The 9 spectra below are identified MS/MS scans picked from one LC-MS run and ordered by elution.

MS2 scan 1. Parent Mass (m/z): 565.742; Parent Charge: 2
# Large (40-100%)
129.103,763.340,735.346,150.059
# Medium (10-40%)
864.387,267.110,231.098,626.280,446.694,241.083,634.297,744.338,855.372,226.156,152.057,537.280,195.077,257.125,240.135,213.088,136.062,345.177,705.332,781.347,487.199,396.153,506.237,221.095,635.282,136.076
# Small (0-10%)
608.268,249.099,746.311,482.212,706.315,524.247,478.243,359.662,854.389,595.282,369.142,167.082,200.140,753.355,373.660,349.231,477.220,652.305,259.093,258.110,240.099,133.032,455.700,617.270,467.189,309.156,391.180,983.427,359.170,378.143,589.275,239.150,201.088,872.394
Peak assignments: 150.059 -> y1; 221.095 -> y2; 487.199 -> y4; 744.338 -> y6; 872.394 -> y7; 259.093 -> b2; 781.347 -> b6; 391.180 -> b6²⁺; 455.700 -> b7²⁺; 854.389 -> y7-H2O; 855.372 -> y7-NH3; 983.427 -> y8-H2O; 241.083 -> b2-H2O; 369.142 -> b3-H2O; 626.280 -> b5-H2O; 763.340 -> b6-H2O; 446.694 -> b7-H2O²⁺; 482.212 -> b8-H2O²⁺; 231.098 -> a2; 753.355 -> a6; 378.143 -> int EHE-H2O; 396.153 -> int EHE; 467.189 -> int EHEA; 524.247 -> int KEHE
First choice: EEQKEHEAM - 0.99
Modified residues: none
Chemical formula: C45H71N13O19S
Bond coverage: 6 of 8
Precursor neutral mass: 1129.469 Da
Stretches of unproven order: K4-E5

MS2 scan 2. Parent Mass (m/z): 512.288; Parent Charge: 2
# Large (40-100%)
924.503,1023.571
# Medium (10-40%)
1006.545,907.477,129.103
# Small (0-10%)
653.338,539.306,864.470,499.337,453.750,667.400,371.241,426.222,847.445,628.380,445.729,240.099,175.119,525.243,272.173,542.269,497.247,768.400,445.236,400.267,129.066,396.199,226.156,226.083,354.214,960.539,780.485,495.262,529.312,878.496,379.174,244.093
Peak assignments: 371.241 -> y3; 499.337 -> y4; 628.380 -> y5; 240.099 -> b2; 396.199 -> b3; 525.243 -> b4; 653.338 -> b5; 453.750 -> b7²⁺; 354.214 -> y3-NH3; 379.174 -> b3-NH3; 445.236 -> b7-NH3²⁺; 497.247 -> a4; 1023.571 -> precursor
First choice: [Gln->pyro-Glu]-QQREKPRV - 0.90
Modified residues: cyclisation to pyroglutamate on the N-terminus
Chemical formula: C43H74N16O13
Bond coverage: 5 of 7
Precursor neutral mass: 1022.561 Da
Stretches of unproven order: Q1-Q2, P6-R7

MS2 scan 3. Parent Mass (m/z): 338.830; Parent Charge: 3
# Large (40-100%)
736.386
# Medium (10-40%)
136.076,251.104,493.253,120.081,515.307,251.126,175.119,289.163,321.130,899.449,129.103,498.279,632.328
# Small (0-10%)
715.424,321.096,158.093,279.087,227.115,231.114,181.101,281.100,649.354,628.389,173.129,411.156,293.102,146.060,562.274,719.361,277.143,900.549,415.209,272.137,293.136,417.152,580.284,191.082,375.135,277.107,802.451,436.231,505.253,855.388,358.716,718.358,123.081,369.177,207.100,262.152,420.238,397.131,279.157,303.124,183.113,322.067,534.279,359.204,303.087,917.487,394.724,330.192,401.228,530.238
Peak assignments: 175.119 -> y1; 289.163 -> y3; 436.231 -> y4; 493.253 -> y5; 649.354 -> y6; 736.386 -> y7; 899.449 -> y8; 158.093 -> y1-NH3; 272.137 -> y3-NH3; 632.328 -> y6-NH3; 719.361 -> y7-NH3; 251.104 -> a2; 120.081 -> immonium F; 136.076 -> immonium Y
First choice: DYSRGFGGR - 0.99
Modified residues: none
Chemical formula: C43H63N15O14
Bond coverage: 7 of 8
Precursor neutral mass: 1013.468 Da
Stretches of unproven order: none

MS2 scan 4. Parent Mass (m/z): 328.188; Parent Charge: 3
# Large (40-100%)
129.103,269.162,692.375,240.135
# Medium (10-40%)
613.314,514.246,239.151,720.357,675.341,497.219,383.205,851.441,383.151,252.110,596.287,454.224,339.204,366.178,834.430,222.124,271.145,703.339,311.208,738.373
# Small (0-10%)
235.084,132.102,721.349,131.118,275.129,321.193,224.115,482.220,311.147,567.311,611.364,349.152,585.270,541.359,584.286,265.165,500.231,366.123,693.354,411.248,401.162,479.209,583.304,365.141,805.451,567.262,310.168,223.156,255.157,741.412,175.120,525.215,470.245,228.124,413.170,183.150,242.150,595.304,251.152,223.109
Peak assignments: 132.102 -> y1; 269.162 -> y2; 383.205 -> y3; 514.246 -> y4; 613.314 -> y5; 741.412 -> y6; 242.150 -> b2; 251.152 -> y2-H2O; 366.178 -> y3-NH3; 497.219 -> y4-NH3; 596.287 -> y5-NH3; 834.430 -> b7-NH3; 383.151 -> int MNH; 482.220 -> int VMNH
First choice: LQKVMNHI - 0.99
Modified residues: none
Chemical formula: C43H75N13O11S
Bond coverage: 6 of 7
Precursor neutral mass: 981.542 Da
Stretches of unproven order: L1-Q2

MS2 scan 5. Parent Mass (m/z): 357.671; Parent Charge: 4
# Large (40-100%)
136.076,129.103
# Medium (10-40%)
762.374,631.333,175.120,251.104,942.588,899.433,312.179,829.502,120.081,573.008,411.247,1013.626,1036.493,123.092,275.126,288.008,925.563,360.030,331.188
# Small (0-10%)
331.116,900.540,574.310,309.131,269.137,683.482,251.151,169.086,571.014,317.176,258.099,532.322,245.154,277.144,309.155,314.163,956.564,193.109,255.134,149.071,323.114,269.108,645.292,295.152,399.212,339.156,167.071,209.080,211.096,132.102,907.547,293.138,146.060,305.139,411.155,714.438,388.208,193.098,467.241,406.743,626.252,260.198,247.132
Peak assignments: 175.120 -> y1; 312.179 -> y2; 411.247 -> y3; 574.310 -> y4; 631.333 -> y5; 762.374 -> y6; 899.433 -> y7; 1036.493 -> y8; 295.152 -> y2-NH3; 251.104 -> a2; 247.132 -> int HH-CO; 251.151 -> int IH; 269.108 -> int HM; 275.126 -> int HH; 388.208 -> int IHH; 136.076 -> immonium Y
First choice: DYIHHMGYVHR - 0.99
Modified residues: none
Chemical formula: C64H90N20O16S
Bond coverage: 8 of 10
Precursor neutral mass: 1426.655 Da
Stretches of unproven order: D1-I3

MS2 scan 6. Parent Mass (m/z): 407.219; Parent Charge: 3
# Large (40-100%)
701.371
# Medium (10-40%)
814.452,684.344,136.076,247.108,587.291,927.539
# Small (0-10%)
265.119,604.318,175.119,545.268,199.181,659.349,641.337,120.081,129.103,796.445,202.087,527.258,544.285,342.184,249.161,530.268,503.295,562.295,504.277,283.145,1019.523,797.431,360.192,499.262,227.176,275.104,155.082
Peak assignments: 175.119 -> y1; 604.318 -> y5; 701.371 -> y6; 814.452 -> y7; 927.539 -> y8; 530.268 -> y4-NH3; 587.291 -> y5-NH3; 684.344 -> y6-NH3; 342.184 -> y6-H2O²⁺; 796.445 -> y7-H2O; 797.431 -> y7-NH3; 275.104 -> b2-H2O; 265.119 -> a2; 155.082 -> int PG; 199.181 -> int IL-CO; 227.176 -> int IL; 527.258 -> int PGSRE; 136.076 -> immonium Y
First choice: EYILPGSRER - 0.99
Modified residues: none
Chemical formula: C53H86N16O17
Bond coverage: 5 of 9
Precursor neutral mass: 1218.635 Da
Stretches of unproven order: E1-Y2, G6-E9

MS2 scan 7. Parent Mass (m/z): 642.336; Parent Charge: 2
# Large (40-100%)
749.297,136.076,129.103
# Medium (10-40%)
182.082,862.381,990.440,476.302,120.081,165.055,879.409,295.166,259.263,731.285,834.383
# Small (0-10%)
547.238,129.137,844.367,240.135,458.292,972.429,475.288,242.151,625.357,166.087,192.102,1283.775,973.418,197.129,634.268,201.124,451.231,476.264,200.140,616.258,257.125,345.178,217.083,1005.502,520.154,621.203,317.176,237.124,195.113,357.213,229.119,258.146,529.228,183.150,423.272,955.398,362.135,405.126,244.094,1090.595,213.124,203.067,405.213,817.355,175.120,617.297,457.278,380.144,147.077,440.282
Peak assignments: 166.087 -> y1; 258.146 -> b2; 357.213 -> b3; 1005.502 -> b8; 240.135 -> b2-H2O; 617.297 -> b5-NH3; 120.081 -> immonium F; 136.076 -> immonium Y
First choice: KEVYNKENLF - 0.90
Modified residues: none
Chemical formula: C59H90N14O18
Bond coverage: 4 of 9
Precursor neutral mass: 1282.657 Da
Stretches of unproven order: K1-E2, Y4-N8

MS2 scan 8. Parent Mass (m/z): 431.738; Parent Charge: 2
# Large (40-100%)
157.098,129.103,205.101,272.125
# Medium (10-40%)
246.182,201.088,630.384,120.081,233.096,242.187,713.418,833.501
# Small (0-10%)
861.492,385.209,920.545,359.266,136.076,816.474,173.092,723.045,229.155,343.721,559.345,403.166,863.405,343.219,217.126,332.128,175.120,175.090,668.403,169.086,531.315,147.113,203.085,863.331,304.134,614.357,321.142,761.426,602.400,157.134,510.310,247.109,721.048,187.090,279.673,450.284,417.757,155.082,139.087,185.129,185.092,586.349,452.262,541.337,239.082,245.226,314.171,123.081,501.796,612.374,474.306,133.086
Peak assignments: 246.182 -> y2; 359.266 -> y3; 559.345 -> y5; 630.384 -> y6; 761.426 -> y7; 233.096 -> b2; 304.134 -> b3; 229.155 -> y2-NH3; 541.337 -> y5-H2O; 612.374 -> y6-H2O; 205.101 -> a2; 272.125 -> int AEA; 314.171 -> int EAL; 332.128 -> int MAE; 385.209 -> int AEAL; 403.166 -> int MAEA
First choice: TMAEALKV - 0.98
Modified residues: none
Chemical formula: C37H67N9O12S
Bond coverage: 5 of 7
Precursor neutral mass: 861.461 Da
Stretches of unproven order: E4-A5, K7-V8

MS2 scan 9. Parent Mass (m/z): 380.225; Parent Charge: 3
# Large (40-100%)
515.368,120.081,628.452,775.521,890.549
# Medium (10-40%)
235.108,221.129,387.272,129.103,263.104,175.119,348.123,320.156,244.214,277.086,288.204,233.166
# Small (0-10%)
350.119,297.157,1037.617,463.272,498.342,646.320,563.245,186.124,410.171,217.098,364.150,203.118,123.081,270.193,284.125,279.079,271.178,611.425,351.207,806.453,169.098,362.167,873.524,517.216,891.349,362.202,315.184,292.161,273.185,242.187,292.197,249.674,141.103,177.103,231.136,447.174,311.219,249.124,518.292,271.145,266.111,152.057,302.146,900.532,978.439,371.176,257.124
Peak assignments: 175.119 -> y1; 288.204 -> y2; 387.272 -> y3; 515.368 -> y4; 628.452 -> y5; 775.521 -> y6; 890.549 -> y7; 1037.617 -> y8; 249.124 -> b2; 364.150 -> b3; 270.193 -> y2-H2O; 271.178 -> y2-NH3; 498.342 -> y4-NH3; 249.674 -> y4-NH3²⁺; 611.425 -> y5-NH3; 873.524 -> y7-NH3; 221.129 -> a2; 235.108 -> int FD-CO; 242.187 -> int IK; 263.104 -> int FD; 410.171 -> int FDF; 120.081 -> immonium F
First choice: TFDFIKVLR - 0.99
Modified residues: none
Chemical formula: C55H87N13O13
Bond coverage: 8 of 8
Precursor neutral mass: 1137.653 Da
Stretches of unproven order: none

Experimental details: Sample source (organism): Homo sapiens. These peptides were analyzed without prior protease digestion. Measurements were performed with orbitrap as the instrument.